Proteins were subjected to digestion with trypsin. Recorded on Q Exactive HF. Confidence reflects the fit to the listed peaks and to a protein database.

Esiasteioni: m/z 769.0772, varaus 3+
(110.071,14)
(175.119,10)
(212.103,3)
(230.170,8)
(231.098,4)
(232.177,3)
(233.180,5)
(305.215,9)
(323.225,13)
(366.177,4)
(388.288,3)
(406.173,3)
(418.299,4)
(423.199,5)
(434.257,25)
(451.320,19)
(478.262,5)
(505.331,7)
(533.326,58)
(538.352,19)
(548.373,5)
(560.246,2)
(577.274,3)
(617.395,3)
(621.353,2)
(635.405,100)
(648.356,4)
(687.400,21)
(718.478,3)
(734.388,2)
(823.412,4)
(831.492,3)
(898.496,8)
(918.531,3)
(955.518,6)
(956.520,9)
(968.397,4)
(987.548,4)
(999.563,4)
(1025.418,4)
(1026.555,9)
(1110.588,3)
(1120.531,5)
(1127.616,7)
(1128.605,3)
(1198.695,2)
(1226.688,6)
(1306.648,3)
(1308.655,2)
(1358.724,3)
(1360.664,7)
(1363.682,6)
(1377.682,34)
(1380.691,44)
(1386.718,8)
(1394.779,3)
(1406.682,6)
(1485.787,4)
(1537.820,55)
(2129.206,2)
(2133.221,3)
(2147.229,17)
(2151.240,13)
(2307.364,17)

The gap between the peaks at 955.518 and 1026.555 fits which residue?
Between the peaks lies a gap of 71.037, matching alanine (A), for which the residue mass is 71.037.

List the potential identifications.
[TMTpro]-EVPGPNGATEEDGIPSK[TMTpro]
Confidence: 99%

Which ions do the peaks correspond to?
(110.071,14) [?]
(175.119,10) [?]
(212.103,3) [int PN]
(230.170,8) [?]
(231.098,4) [int TE]
(232.177,3) [?]
(233.180,5) [?]
(305.215,9) [cleaved tag]
(323.225,13) [?]
(366.177,4) [int PGPN]
(388.288,3) [?]
(406.173,3) [?]
(418.299,4) [?]
(423.199,5) [int PGPNG]
(434.257,25) [b1]
(451.320,19) [y1]
(478.262,5) [?]
(505.331,7) [a2]
(533.326,58) [b2]
(538.352,19) [y2]
(548.373,5) [?]
(560.246,2) [?]
(577.274,3) [?]
(617.395,3) [y3-H2O]
(621.353,2) [?]
(635.405,100) [y3]
(648.356,4) [?]
(687.400,21) [b4]
(718.478,3) [?]
(734.388,2) [?]
(823.412,4) [?]
(831.492,3) [?]
(898.496,8) [b6]
(918.531,3) [?]
(955.518,6) [b7]
(956.520,9) [?]
(968.397,4) [?]
(987.548,4) [?]
(999.563,4) [?]
(1025.418,4) [?]
(1026.555,9) [b8]
(1110.588,3) [?]
(1120.531,5) [?]
(1127.616,7) [?]
(1128.605,3) [?]
(1198.695,2) [?]
(1226.688,6) [?]
(1306.648,3) [?]
(1308.655,2) [?]
(1358.724,3) [?]
(1360.664,7) [?]
(1363.682,6) [?]
(1377.682,34) [?]
(1380.691,44) [?]
(1386.718,8) [?]
(1394.779,3) [?]
(1406.682,6) [?]
(1485.787,4) [?]
(1537.820,55) [?]
(2129.206,2) [?]
(2133.221,3) [?]
(2147.229,17) [?]
(2151.240,13) [?]
(2307.364,17) [?]

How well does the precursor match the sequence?
Referenced to the computed m/z of 769.0771, the error is +0.1 ppm.

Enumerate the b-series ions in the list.
b1, b2, b4, b6, b7 and b8.

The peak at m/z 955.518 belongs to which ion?
The ion b7 accounts for m/z 955.518: the first 7 residues (EVPGPNG), charge 1+.